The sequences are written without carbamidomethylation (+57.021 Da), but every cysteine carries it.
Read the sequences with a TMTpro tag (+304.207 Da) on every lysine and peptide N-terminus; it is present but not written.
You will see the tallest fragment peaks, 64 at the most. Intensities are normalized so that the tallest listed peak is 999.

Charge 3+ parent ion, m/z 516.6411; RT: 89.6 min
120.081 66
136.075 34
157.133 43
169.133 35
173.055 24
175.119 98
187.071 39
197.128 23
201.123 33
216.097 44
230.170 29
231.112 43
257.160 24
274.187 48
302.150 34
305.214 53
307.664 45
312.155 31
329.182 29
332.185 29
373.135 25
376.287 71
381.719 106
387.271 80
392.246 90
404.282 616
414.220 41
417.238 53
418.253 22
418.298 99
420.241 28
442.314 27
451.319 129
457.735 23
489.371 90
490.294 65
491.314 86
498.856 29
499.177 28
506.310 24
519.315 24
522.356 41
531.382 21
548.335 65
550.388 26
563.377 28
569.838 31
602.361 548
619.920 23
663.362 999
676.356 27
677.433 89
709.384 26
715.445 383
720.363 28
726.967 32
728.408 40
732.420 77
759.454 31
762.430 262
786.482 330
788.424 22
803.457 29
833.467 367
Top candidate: SVGDVALSQIVR
Estimated confidence: 0.99
Also possible: none
Modified residues: only the fixed ones; Formula: C61[13C]7H119N17[15N]2O21; Intensity explained: 59%; Bonds covered: 10 of 11; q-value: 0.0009; From protein: Activating signal cointegrator 1 complex subunit 3 (ASCC3, Q8N3C0); Position in protein: 595-606; Species: Homo sapiens; Measured neutral mass: 1546.901 Da; Residues whose order the peaks leave open: S8-Q9
Fragment assignments: [(663.362, "b4"), (602.361, "y5"), (715.445, "y6"), (833.467, "b6"), (786.482, "y7"), (762.430, "b5"), (175.119, "y1"), (392.246, "b1"), (491.314, "b2"), (387.271, "y3"), (548.335, "b3"), (305.214, "intact tag"), (274.187, "y2"), (216.097, "int. SQ"), (201.123, "int. LS"), (329.182, "int. LSQ"), (173.055, "int. GD"), (257.160, "y2-NH3")]

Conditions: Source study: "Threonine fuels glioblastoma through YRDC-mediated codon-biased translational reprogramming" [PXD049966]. The sample material stems from Homo sapiens. Recorded for this sample: strain: GSC456; material: glioblastoma stem cells; health: glioblastoma; fraction: 04. Cleaved with trypsin. The instrument in this experiment was Orbitrap Fusion Lumos; ions were fragmented by HCD.